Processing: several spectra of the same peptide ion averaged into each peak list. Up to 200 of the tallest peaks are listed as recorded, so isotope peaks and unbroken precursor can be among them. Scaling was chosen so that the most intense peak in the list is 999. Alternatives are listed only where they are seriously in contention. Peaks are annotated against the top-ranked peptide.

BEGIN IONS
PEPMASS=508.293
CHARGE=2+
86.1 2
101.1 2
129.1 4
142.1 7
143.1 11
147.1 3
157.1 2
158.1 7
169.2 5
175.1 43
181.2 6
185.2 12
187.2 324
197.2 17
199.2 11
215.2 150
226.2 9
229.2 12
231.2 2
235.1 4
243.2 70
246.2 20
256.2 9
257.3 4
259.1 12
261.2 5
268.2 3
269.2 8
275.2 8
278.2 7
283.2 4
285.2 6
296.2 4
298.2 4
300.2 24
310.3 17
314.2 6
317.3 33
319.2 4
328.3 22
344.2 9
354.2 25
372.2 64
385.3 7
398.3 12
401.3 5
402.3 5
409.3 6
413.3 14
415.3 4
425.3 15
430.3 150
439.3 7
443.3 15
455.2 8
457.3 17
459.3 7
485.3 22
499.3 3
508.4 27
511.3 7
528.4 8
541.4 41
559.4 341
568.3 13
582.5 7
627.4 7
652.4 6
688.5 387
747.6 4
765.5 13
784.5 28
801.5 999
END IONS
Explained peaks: 175.1 -> y1, 317.3 -> y3, 430.3 -> y4, 559.4 -> y5, 688.5 -> y6, 801.5 -> y7, 215.2 -> b2, 328.3 -> b3, 541.4 -> y5-H2O, 784.5 -> y7-NH3, 187.2 -> a2
Peptide call: TILEELAAR
Estimated confidence: near certain
Modifications: none
Molecular formula: C44H78N12O15
Calculated monoisotopic mass: 1014.5710 Da
Intensity explained: 79%
Backbone bonds with an ion: 6 of 8
Stretches of unproven order: T1-I2

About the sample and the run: Taxonomy: Rattus norvegicus. The experiment used CID for fragmentation. Fragment m/z values are accurate only to about 0.5.